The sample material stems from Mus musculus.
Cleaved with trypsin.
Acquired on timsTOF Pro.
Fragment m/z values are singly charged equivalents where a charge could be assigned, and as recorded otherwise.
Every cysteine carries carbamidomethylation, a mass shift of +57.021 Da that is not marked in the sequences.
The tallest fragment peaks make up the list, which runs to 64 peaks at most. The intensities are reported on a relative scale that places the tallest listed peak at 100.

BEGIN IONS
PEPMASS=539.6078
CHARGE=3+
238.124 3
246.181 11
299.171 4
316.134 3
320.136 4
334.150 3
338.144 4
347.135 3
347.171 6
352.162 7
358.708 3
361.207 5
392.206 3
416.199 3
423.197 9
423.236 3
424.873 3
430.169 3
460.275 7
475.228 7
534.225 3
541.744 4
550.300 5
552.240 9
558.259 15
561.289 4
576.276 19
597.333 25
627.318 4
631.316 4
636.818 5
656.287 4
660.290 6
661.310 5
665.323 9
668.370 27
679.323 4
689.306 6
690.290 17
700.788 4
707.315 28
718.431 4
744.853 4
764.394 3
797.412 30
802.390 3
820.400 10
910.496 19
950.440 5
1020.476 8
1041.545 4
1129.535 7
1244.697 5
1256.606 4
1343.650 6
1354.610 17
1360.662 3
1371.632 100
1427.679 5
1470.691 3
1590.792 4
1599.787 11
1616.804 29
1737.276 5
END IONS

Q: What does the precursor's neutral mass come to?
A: Computed: 1615.802 Da. Method: (m/z − 1.00728) × 3.

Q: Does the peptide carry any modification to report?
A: Yes. Reportable: dioxidation on W2.

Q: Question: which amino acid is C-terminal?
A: K, that is, lysine.

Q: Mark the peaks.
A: 246.181 = y2 +VK; 361.207 = y3 +D; 460.275 = y4 +V; 597.333 = y5 +H; 299.171 = y5(2+); 668.370 = y6 +A; 797.412 = y7 +E; 910.496 = y8 +I; 1041.545 = y9 +M; 744.853 = y12(2+) +W[+31.9898]QT; 347.171 = b2 +KW[+31.9898]; 475.228 = b3 +Q; 576.276 = b4 +T; 707.315 = b5 +M; 820.400 = b6 +I; 1020.476 = b8 +EA; 1256.606 = b10 +HV; 1371.632 = b11 +D; 1470.691 = b12 +V; 627.318 = y11-NH3(2+); 689.306 = b5-H2O; 690.290 = b5-NH3; 802.390 = b6-H2O; 1354.610 = b11-NH3; 679.323 = a5; 1616.804 = precursor; 320.136 = int. EAH-H2O; 338.144 = int. EAH; 347.135 = int. W[+31.9898]Q; 352.162 = int. HVD; 423.197 = int. AHVD

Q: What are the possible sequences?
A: KW[+31.9898]QTMIEAHVDVK 0.90

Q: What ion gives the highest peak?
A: For m/z 1371.632, the assignment is b11: the first 11 residues (KWQTMIEAHVD), charge 1+.

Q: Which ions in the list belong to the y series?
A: y2, y3, y4, y5, y6, y7, y8, y9 and y12.

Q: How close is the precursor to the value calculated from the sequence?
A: Using the theoretical m/z of 539.6082, one obtains an error of -0.8 ppm.

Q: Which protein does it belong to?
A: Small ribosomal subunit protein eS1 (Rps3a, P97351), residues 116 to 128; number of other genes with the same peptide: 1.